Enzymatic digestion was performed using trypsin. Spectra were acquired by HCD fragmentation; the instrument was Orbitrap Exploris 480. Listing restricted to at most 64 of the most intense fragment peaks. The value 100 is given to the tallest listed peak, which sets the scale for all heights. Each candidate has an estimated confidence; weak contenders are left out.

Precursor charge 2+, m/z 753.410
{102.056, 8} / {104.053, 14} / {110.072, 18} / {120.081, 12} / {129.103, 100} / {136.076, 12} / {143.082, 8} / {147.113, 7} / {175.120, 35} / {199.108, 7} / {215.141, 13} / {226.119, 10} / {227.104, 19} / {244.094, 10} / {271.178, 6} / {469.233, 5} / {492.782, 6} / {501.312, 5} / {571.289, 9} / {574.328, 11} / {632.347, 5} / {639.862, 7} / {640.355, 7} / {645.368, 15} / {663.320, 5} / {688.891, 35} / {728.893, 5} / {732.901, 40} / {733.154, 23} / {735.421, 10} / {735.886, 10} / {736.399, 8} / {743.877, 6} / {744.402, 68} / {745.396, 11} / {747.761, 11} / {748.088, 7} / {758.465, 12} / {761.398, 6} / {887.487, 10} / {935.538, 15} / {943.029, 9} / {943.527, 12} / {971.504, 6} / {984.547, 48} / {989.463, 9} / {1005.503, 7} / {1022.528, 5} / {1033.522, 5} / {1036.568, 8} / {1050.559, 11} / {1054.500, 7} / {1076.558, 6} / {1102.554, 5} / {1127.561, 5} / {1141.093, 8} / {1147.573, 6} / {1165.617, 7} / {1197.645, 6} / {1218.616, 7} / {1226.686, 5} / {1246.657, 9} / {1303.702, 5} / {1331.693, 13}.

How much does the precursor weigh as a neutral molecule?
1504.805 Da; that is (m/z − 1.00728) times 2.

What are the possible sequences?
EIGRDSLSFAAALR - secure

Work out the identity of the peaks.
precursor-H2O++ = 744.402; y(13)++ = 688.891; y(1) = 175.120; y(9) = 935.538; a(2) = 215.141; b(13) = 1331.693; Imm-F = 120.081; y(10) = 1050.559; y(7) = 735.421; y(12)-NH3 = 1246.657; b(5) = 571.289; a(1) = 102.056; b(12) = 1218.616; b(9) = 1005.503; b(10) = 1076.558; b(11) = 1147.573; y(2)-NH3 = 271.178; y(12)++ = 632.347; y(5) = 501.312; a(13) = 1303.702; y(10)-NH3 = 1033.522

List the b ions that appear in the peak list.
b5, b9, b10, b11, b12 and b13.